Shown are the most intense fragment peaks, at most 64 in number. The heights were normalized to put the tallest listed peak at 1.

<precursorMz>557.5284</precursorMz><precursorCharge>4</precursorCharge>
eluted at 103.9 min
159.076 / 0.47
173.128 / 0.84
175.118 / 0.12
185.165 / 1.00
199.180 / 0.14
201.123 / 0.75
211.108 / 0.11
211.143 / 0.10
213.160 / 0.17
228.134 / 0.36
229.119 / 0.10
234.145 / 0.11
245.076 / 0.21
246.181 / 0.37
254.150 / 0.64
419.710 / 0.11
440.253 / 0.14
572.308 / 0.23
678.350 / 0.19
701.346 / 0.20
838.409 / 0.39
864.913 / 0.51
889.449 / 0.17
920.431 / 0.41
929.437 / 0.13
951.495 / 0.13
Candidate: ASLVQEDEFEKIHEYYVK - fairly high
PTMs: none; Elemental formula: C102H151N23O33; Calculated mass: 2226.0845 Da; Precursor error: +0.0 ppm; Explained intensity: 86%; Backbone bonds with an ion: 8 of 17; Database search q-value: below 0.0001; Protein: Arrestin C-terminal-like domain-containing protein (arrd-25, Q17624); Precursor neutral mass: 2226.084 Da; Order not shown by the fragments: A1-S2, L3-Q5, E6-E8, F9-K11, V17-K18
Matched peaks: 159.08 is b2+, 173.13 is internal SL-CO, 185.17 is internal LV-CO, 201.12 is internal SL, 213.16 is internal LV, 228.13 is internal VQ, 245.08 is internal ED, 246.18 is y2+, 254.15 is b3-H2O+, 419.71 is y6++, 572.31 is y4+, 678.35 is y10++, 701.35 is y5+, 838.41 is y6+, 864.91 is y13++, 920.43 is y14-NH3++, 951.50 is y7+

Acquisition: In terms of species, the sample is from Caenorhabditis elegans. Proteolytic enzyme: trypsin. Fragment spectra were generated by HCD and measured on Q Exactive HF.